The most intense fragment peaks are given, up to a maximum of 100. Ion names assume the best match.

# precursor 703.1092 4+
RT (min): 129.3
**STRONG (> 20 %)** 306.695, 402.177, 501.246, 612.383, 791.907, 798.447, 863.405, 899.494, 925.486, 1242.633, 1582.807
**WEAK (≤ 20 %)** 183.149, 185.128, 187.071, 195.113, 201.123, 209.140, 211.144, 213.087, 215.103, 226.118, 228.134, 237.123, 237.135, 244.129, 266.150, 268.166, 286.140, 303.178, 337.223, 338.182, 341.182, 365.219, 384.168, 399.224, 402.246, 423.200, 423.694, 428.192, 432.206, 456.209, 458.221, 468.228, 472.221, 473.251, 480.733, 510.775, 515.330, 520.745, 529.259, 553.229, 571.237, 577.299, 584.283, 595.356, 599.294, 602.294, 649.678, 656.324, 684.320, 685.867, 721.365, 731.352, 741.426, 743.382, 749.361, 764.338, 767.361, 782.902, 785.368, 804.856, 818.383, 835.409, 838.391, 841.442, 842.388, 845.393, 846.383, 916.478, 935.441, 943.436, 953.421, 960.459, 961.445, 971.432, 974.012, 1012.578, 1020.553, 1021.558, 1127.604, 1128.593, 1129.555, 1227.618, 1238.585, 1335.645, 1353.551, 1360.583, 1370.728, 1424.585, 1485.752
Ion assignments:
612.383  y5
863.405  b7
791.907  y14²⁺
798.447  y7
402.177  b3
899.494  y8
306.695  y5²⁺
925.486  y17²⁺
1582.807  y14
501.246  b4
1242.633  y11
402.246  y3
515.330  y4
365.219  int PPAV
1012.578  y9
602.294  b5
684.320  int PDKDDL
731.352  b6-H2O
1127.604  y10
749.361  b6
266.150  int PPA
268.166  int PAV
571.237  int PDKDD
846.383  b7-NH3
303.178  y2
841.442  y15²⁺
835.409  a7
741.426  y6
341.182  int PDK
974.012  y18²⁺
584.283  b5-H2O
423.694  b7-NH3²⁺
237.135  int HV
649.678  y18³⁺
782.902  y14-H2O²⁺
456.209  int PDKD
183.149  int PL-CO
1370.728  y12
209.140  int HV-CO
845.393  b7-H2O
211.144  int PL
432.206  b7²⁺
943.436  b8-NH3
237.123  a2
480.733  b8²⁺
1227.618  b11
685.867  y12²⁺
195.113  int PP
595.356  y5-NH3
213.087  int PD
384.168  b3-H2O
244.129  int DK
338.182  int HVT
423.200  b7-H2O²⁺
743.382  y13²⁺
529.259  b9²⁺
960.459  b8
916.478  y17-H2O²⁺
1485.752  y13
721.365  a6
472.221  b8-NH3²⁺
201.123  int VT
577.299  int PPAVPD
520.745  b9-NH3²⁺
187.071  int GE
228.134  int VQ
473.251  a4
Sequences that fit:
  TYHVTFNPPAVPDKDDLTGEPLVQR [99%]
Modifications: none | Formula: C126H193N33O40 | Theoretical neutral mass: 2808.4083 Da | Bonds covered: 21 of 24 | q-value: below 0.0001 | Precursor neutral mass: 2808.408 Da | Order not shown by the fragments: T1-H3, Q24-R25

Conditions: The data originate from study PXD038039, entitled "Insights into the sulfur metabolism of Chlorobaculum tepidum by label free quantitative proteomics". This sample is of Chlorobaculum tepidum TLS origin. Sample details: material: whole cell lysate; time: 20 hours post incubation. The enzyme used for digestion was trypsin. Fragmentation | HCD.